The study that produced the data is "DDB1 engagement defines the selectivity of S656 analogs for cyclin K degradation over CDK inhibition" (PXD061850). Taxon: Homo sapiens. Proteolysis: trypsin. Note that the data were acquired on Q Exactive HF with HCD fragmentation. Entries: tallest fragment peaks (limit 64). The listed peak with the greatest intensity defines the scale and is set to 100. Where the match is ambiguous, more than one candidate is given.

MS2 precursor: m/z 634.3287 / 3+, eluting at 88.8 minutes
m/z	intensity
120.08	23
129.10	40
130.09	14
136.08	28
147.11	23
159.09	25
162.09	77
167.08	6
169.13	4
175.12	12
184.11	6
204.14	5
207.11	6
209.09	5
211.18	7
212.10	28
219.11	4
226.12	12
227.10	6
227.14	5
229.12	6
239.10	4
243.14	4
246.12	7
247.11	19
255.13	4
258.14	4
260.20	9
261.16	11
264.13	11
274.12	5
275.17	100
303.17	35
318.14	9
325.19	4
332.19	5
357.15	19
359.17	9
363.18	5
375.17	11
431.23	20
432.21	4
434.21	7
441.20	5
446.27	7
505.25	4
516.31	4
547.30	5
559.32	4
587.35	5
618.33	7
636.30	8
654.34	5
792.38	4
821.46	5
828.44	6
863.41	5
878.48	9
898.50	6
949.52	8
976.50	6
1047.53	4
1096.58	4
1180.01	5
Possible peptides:
#1 [Delta:H(2)C(2)]-LYQYPNFAGPHAALANK (highly likely, 90%)
Precursor mass error: +0.6 ppm; Protein: Eukaryotic translation initiation factor 2A (EIF2A, Q9BY44); Precursor neutral mass: 1899.964 Da; Order not fixed by the main ion series: L1-Y2, P5-N6, P10-H11, A13-L14
Annotated peaks:
120.08	23	Imm-F
129.10	40	y1-H2O+
130.09	14	y1-NH3+
136.08	28	Imm-Y
147.11	23	y1+
159.09	25	n/a
162.09	77	n/a
167.08	6	n/a
169.13	4	n/a
175.12	12	n/a
184.11	6	n/a
204.14	5	n/a
207.11	6	n/a
209.09	5	n/a
211.18	7	n/a
212.10	28	n/a
219.11	4	n/a
226.12	12	internal AGP
227.10	6	n/a
227.14	5	n/a
229.12	6	n/a
239.10	4	n/a
243.14	4	y2-H2O+
246.12	7	n/a
247.11	19	n/a
255.13	4	n/a
258.14	4	n/a
260.20	9	n/a
261.16	11	y2+
264.13	11	n/a
274.12	5	n/a
275.17	100	a2+
303.17	35	b2+
318.14	9	n/a
325.19	4	n/a
332.19	5	y3+
357.15	19	n/a
359.17	9	internal PNF
363.18	5	internal AGPH
375.17	11	internal YPN
431.23	20	b3+
432.21	4	n/a
434.21	7	n/a
441.20	5	n/a
446.27	7	n/a
505.25	4	n/a
516.31	4	y5+
547.30	5	n/a
559.32	4	n/a
587.35	5	y6+
618.33	7	n/a
636.30	8	n/a
654.34	5	y13++
792.38	4	n/a
821.46	5	y8+
828.44	6	n/a
863.41	5	n/a
878.48	9	y9+
898.50	6	n/a
949.52	8	y10+
976.50	6	n/a
1047.53	4	n/a
1096.58	4	y11+
1180.01	5	n/a